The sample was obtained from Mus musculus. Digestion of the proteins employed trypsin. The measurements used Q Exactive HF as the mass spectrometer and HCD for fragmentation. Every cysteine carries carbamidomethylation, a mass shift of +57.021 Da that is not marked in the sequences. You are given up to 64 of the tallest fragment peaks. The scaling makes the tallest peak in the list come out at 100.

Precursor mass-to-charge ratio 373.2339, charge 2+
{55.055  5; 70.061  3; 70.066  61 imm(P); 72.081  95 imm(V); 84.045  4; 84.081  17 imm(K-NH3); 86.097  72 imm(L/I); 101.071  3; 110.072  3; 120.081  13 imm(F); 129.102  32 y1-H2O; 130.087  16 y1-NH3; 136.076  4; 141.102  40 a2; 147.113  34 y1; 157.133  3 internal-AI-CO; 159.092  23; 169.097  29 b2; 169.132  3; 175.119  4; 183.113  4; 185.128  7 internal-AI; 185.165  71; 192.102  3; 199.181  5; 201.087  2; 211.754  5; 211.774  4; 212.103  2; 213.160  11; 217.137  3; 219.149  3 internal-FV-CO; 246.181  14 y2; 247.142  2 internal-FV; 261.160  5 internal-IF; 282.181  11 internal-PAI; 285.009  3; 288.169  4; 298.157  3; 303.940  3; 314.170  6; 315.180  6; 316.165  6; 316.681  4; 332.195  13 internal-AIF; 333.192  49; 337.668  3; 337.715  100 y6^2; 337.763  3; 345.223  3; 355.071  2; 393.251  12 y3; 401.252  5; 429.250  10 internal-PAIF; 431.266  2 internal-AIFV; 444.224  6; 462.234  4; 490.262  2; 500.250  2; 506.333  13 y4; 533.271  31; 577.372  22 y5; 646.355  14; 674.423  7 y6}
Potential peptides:
* APAIFVK (99%)
Mods: none; Molecular formula: C37H60N8O8; Calculated mass: 744.4534 Da; Error: -0.2 ppm; Matched intensity: 66%; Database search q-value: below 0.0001; Protein match: Titin (Ttn, A2ASS6); Location: 8754-8760; Organism: Mus musculus; Measured neutral mass: 744.453 Da; Order not fixed by the main ion series: none